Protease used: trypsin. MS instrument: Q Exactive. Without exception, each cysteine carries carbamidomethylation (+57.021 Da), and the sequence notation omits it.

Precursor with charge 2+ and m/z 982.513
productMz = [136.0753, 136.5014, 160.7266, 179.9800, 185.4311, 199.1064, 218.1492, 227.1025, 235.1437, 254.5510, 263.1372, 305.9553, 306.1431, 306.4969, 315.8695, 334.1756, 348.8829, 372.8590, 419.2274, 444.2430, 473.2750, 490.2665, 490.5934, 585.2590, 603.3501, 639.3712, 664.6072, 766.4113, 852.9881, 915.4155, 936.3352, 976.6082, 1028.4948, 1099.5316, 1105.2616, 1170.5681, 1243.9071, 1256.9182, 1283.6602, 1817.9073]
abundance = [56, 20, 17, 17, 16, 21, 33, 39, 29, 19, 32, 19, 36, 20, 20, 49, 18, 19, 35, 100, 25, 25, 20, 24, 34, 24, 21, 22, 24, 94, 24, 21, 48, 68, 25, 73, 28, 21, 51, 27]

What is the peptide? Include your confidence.
YVAAYLLAALGGNENPEAK
Conf.: confident

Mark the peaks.
imm Y = 136.0753, internal-PE-28 = 199.1064, y2 = 218.1492, internal-PE = 227.1025, a2 = 235.1437, b2 = 263.1372, internal-AAY = 306.1431, b3 = 334.1756, internal-AAYL = 419.2274, y4 = 444.2430, y9 = 915.4155, y10 = 1028.4948, y11 = 1099.5316, y12 = 1170.5681, y13 = 1283.6602, b18 = 1817.9073

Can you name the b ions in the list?
b2, b3 and b18.

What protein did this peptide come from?
Large ribosomal subunit protein P2 (LOC115579752, A0A671TSZ7), residues 3 to 21.

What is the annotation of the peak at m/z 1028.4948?
Peak at m/z 1028.4948, assigned y10: the last 10 residues (LGGNENPEAK), charge 1+.